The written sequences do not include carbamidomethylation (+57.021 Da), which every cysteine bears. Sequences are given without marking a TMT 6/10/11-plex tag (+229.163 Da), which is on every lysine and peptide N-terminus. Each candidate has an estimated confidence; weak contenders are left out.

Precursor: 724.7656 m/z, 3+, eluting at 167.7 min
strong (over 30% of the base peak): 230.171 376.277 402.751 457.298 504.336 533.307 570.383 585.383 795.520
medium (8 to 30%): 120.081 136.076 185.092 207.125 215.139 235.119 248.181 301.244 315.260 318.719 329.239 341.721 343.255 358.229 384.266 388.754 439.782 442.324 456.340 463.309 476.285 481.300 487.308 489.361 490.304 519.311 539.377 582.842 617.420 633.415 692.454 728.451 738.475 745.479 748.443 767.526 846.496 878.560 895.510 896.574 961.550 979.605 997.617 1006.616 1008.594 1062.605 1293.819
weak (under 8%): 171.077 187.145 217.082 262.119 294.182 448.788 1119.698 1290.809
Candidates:
1. LLT[+27.9949]PITTLTSEQIQK - 0.85
Modified residues: formylation on T3
Molecular formula: C92[13C]8H172N20[15N]2O30
Calculated monoisotopic mass: 2171.2819 Da
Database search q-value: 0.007
Protein match: Collagen alpha-3(VI) chain (COL6A3, P12111)
Residues: 1404-1418
Observed mass: 2171.275 Da
Order taken from the database: P4-I5, S10-E11
Fragment matches:
376.277 → y1
504.336 → y2
617.420 → y3
745.479 → y4
961.550 → y6
1062.605 → y7
343.255 → b1
456.340 → b2
585.383 → b3
795.520 → b5
896.574 → b6
997.617 → b7
487.308 → y2-NH3
728.451 → y4-NH3
878.560 → b6-H2O
979.605 → b7-H2O
315.260 → a1
767.526 → a5
230.171 → cleaved tag

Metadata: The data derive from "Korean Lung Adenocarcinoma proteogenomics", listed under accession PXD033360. The sample under study is from Homo sapiens. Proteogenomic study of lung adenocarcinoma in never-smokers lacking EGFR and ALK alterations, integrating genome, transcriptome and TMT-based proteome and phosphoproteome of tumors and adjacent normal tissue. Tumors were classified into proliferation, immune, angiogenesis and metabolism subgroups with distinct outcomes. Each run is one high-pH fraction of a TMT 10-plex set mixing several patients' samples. Conditions of this sample: material: lung tissue; clinical group: never-smoker lung adenocarcinoma without EGFR or ALK alteration; extract: tryptic peptides, high-pH reversed-phase fraction, global proteome; fraction: 1. The protease here was trypsin. Fragment spectra were generated by HCD and measured on Q Exactive.